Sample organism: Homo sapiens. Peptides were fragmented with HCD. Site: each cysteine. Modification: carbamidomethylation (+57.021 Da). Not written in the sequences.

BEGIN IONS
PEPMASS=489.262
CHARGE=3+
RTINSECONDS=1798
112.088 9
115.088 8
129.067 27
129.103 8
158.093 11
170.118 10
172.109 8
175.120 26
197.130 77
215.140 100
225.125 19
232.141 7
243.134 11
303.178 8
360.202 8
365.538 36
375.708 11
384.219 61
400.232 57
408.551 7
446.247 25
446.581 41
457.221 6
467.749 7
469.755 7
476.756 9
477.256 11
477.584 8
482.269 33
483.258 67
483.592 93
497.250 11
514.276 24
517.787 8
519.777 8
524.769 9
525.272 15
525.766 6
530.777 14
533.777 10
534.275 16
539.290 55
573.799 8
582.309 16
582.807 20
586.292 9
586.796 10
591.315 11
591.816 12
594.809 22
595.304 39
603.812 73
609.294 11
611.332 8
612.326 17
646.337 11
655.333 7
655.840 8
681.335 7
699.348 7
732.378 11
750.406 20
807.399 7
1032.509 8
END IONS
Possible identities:
1. EIENGRPRNPAGR	0.99
Formula: C59H100N24O20 | Theoretical neutral mass: 1464.7546 Da | Backbone bonds with an ion: 9 of 12 | Organism: Homo sapiens
Peak labels: 112.088 imm R-NH3, 129.067 internal AG, 158.093 y1-NH3+, 175.120 y1+, 215.140 a2+, 225.125 b2-H2O+, 232.141 y2+, 243.134 b2+, 303.178 y3+, 365.538 y10+++, 375.708 y7-NH3++, 384.219 y7++, 400.232 y4+, 408.551 y11+++, 446.247 y12+++, 457.221 internal ENGR, 467.749 b8-H2O++, 476.756 b8++, 477.256 b8++ iso1, 482.269 y9-NH3++, 483.258 prec-H2O+++, 483.592 prec-NH3+++, 497.250 y5-NH3+, 514.276 y5+, 524.769 b9-H2O++, 533.777 b9++, 539.290 y10-NH3++, 573.799 b10-NH3++, 582.309 b10++, 582.807 b10++ iso1, 603.812 y11-NH3++, 612.326 y11++, 646.337 b12++, 681.335 b6-H2O+, 699.348 b6+, 750.406 y7-NH3+